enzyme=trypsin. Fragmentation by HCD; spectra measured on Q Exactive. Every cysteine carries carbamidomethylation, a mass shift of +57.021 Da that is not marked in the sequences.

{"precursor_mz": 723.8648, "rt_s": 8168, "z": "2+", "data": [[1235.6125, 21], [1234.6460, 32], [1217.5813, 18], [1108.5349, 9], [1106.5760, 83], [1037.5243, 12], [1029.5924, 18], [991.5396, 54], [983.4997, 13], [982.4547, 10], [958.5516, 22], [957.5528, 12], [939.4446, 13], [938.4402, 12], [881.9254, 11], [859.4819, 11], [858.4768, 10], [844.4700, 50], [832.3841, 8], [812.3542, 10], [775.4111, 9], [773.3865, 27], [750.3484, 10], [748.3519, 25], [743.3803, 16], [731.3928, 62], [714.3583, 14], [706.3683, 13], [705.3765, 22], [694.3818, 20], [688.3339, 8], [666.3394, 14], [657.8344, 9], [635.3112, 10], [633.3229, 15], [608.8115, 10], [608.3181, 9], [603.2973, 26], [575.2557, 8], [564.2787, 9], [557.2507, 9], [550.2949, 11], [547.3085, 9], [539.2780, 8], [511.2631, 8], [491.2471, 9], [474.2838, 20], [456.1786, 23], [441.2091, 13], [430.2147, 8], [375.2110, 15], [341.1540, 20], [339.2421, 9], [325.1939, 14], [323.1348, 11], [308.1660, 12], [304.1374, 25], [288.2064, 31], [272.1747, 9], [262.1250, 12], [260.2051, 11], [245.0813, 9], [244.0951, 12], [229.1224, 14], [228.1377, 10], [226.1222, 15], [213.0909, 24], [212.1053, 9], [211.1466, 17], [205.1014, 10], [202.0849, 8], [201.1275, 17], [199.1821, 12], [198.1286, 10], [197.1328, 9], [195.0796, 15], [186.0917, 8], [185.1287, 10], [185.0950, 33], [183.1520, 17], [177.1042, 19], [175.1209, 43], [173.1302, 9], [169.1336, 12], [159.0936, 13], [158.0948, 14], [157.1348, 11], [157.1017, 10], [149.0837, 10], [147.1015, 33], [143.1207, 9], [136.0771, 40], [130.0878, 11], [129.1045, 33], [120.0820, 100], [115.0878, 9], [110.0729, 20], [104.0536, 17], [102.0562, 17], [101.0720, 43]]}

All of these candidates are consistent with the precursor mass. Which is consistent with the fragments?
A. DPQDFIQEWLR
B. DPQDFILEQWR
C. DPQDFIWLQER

Answer: A
Looking at matched b and y ions, we get 11 for A, 9 for B and 9 for C.

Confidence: high
Assigned peaks: imm(Q) (101.0720) | imm(E) (102.0562) | imm(F) (120.0820) | y1-17 (158.0948) | imm(W) (159.0936) | y1 (175.1209) | a2 (185.0950) | b2-18 (195.0796) | b2 (213.0909) | y2 (288.2064) | b3-18 (323.1348) | b3 (341.1540) | b4 (456.1786) | y3 (474.2838) | y9-18^2 (608.8115) | y10-17^2 (657.8344) | y10^2 (666.3394) | y5-17 (714.3583) | y5 (731.3928) | y6 (844.4700) | y7 (991.5396) | y8 (1106.5760) | y9-17 (1217.5813) | y9 (1234.6460)